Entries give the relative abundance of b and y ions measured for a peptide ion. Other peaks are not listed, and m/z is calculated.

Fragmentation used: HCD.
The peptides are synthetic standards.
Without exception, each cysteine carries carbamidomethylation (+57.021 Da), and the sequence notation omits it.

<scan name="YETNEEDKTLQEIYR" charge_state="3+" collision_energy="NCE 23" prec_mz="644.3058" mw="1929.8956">
<mass>175.119 290.658 293.113 338.182 354.687 394.161 411.229 451.266 461.753 505.209 508.204 525.801 555.733 580.309 583.314 612.275 637.246 647.836 676.304 708.367 712.357 740.826 766.289 769.378 797.368 819.902 878.899 881.316 884.423 922.499 1009.411 1050.594 1110.459 1165.621 1223.543 1294.664</mass>
<RelativeIntensity>0.027 0.003 0.682 0.053 0.046 0.084 0.023 0.061 0.009 0.003 0.017 0.032 0.035 0.146 0.076 0.037 0.031 0.132 0.029 0.188 0.108 0.015 0.009 0.177 0.004 1.000 0.001 0.008 0.134 0.023 0.007 0.006 0.017 0.004 0.011 0.002</RelativeIntensity>
<annotation>"y1" "y4(2+)" "b2" "y2" "y5(2+)" "b3" "y6(2+)" "y3" "y7(2+)" "b8(2+)" "b4" "y8(2+)" "b9(2+)" "y4" "y9(2+)" "b10(2+)" "b5" "y10(2+)" "b11(2+)" "y5" "y11(2+)" "b12(2+)" "b6" "y12(2+)" "b13(2+)" "y13(2+)" "b14(2+)" "b7" "y14(2+)" "y7" "b8" "y8" "b9" "y9" "b10" "y10"</annotation>
</scan>

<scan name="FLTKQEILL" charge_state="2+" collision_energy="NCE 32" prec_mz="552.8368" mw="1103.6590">
<mass>132.102 245.186 261.160 362.207 374.205 430.747 490.302 615.371 618.361 743.466 747.404 844.514 860.488 957.598 973.572</mass>
<RelativeIntensity>0.402 0.544 0.264 0.063 0.103 0.041 0.057 0.012 0.140 0.044 1.000 0.242 0.921 0.026 0.124</RelativeIntensity>
<annotation>"y1" "y2" "b2" "b3" "b6(2+)" "b7(2+)" "b4" "y5" "b5" "y6" "b6" "y7" "b7" "y8" "b8"</annotation>
</scan>

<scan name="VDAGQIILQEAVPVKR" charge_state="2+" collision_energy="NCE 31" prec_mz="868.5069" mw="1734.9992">
<mass>175.119 215.103 286.140 303.214 343.161 402.282 463.775 471.220 499.335 520.317 576.859 584.304 598.404 633.401 669.441 697.388 725.941 761.459 781.451 798.483 810.472 818.973 926.542 938.531 1039.626 1067.573 1138.610 1152.710 1237.679 1265.794 1393.853 1450.874 1521.911</mass>
<RelativeIntensity>0.195 0.110 0.076 0.066 0.060 0.025 0.008 0.366 1.000 0.019 0.045 0.392 0.143 0.051 0.262 0.197 0.089 0.203 0.007 0.325 0.083 0.050 0.576 0.035 0.797 0.039 0.057 0.730 0.029 0.284 0.027 0.023 0.008</RelativeIntensity>
<annotation>"y1" "b2" "b3" "y2" "b4" "y3" "y8(2+)" "b5" "y4" "y9(2+)" "y10(2+)" "b6" "y5" "y11(2+)" "y6" "b7" "y13(2+)" "y14(2+)" "b15(2+)" "y7" "b8" "y15(2+)" "y8" "b9" "y9" "b10" "b11" "y10" "b12" "y11" "y12" "y13" "y14"</annotation>
</scan>

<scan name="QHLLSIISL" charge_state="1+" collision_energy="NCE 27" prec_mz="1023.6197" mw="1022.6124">
<mass>266.125 379.209 492.293 579.325 692.409 758.502 805.493 892.525 895.561</mass>
<RelativeIntensity>0.542 0.939 0.580 0.532 0.798 0.055 1.000 0.308 0.076</RelativeIntensity>
<annotation>"b2" "b3" "b4" "b5" "b6" "y7" "b7" "b8" "y8"</annotation>
</scan>

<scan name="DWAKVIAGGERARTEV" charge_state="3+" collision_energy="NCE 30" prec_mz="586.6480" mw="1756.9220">
<mass>118.086 302.114 366.212 373.151 487.754 501.246 523.273 575.315 579.815 600.314 629.349 693.397 713.398 728.915 731.416 756.408</mass>
<RelativeIntensity>0.026 0.301 0.018 0.086 0.052 0.029 0.114 0.043 0.503 0.054 0.884 0.726 0.011 1.000 0.014 0.017</RelativeIntensity>
<annotation>"y1" "b2" "y6(2+)" "b3" "y9(2+)" "b4" "y10(2+)" "y5" "y11(2+)" "b5" "y12(2+)" "y13(2+)" "b6" "y14(2+)" "y6" "b14(2+)"</annotation>
</scan>

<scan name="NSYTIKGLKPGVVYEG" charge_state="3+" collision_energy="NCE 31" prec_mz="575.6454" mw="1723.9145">
<mass>202.082 205.082 365.146 368.145 466.193 573.830 579.277 629.861 630.372 679.396 680.895 707.372 720.356 760.927 762.427 764.394 805.943 825.448 877.478 1005.573 1018.557</mass>
<RelativeIntensity>1.000 0.430 0.625 0.365 0.428 0.071 0.097 0.156 0.089 0.529 0.073 0.212 0.188 0.302 0.263 0.158 0.116 0.119 0.650 0.152 0.065</RelativeIntensity>
<annotation>"b2" "y2" "b3" "y3" "b4" "y11(2+)" "b5" "b12(2+)" "y12(2+)" "b13(2+)" "y13(2+)" "b6" "y7" "b14(2+)" "y14(2+)" "b7" "y15(2+)" "b15(2+)" "b8" "b9" "y10"</annotation>
</scan>

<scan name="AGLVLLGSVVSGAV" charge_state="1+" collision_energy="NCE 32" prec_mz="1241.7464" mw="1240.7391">
<mass>242.150 341.218 454.302 567.386 624.408 711.440</mass>
<RelativeIntensity>0.498 0.804 1.000 0.314 0.218 0.199</RelativeIntensity>
<annotation>"b3" "b4" "b5" "b6" "b7" "b8"</annotation>
</scan>